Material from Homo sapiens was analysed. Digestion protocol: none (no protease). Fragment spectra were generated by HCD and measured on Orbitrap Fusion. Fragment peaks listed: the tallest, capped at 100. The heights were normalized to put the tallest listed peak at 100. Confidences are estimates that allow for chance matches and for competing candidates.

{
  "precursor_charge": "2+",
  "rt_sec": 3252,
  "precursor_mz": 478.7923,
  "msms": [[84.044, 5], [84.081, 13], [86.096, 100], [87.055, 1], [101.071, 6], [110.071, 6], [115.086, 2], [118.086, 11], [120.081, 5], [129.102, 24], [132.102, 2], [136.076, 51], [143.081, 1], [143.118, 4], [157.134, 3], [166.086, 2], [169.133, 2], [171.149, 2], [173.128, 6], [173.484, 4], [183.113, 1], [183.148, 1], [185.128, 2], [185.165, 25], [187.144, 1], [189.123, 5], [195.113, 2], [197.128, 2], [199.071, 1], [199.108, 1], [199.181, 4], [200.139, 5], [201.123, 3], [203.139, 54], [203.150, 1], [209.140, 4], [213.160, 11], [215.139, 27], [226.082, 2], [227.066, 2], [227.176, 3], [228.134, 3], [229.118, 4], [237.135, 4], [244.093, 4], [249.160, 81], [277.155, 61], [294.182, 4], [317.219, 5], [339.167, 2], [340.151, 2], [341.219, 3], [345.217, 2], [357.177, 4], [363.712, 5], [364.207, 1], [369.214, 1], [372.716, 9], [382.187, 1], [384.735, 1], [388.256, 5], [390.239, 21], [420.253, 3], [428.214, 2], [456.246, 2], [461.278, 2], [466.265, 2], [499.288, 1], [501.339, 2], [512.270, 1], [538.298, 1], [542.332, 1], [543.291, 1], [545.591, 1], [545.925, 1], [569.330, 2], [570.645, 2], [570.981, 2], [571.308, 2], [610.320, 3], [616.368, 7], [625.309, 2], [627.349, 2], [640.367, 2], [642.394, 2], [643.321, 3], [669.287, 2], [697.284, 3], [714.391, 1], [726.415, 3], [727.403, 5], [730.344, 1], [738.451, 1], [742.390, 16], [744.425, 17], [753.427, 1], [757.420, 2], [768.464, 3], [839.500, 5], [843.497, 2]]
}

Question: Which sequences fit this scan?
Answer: {"LVQDLAKAV": "99%"}

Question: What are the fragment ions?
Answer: 84.04 = Q-NH3 immonium, 84.08 = K-NH3 immonium, 86.10 = L/I immonium, 101.07 = Q immonium, 118.09 = y1, 185.17 = a2, 189.12 = y2, 213.16 = b2, 317.22 = y3, 341.22 = b3, 357.18 = internal QDL, 363.71 = y7-H2O^2+, 364.21 = y7-NH3^2+, 372.72 = y7^2+, 384.74 = b7^2+, 388.26 = y4, 420.25 = b8^2+, 428.21 = internal QDLA, 456.25 = b4, 501.34 = y5, 569.33 = b5, 616.37 = y6, 640.37 = b6, 726.42 = y7-H2O, 727.40 = y7-NH3, 744.43 = y7, 768.46 = b7, 839.50 = b8, 843.50 = y8

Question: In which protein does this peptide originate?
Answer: G2/mitotic-specific cyclin-B1 (CCNB1, P14635), residues 422 to 430.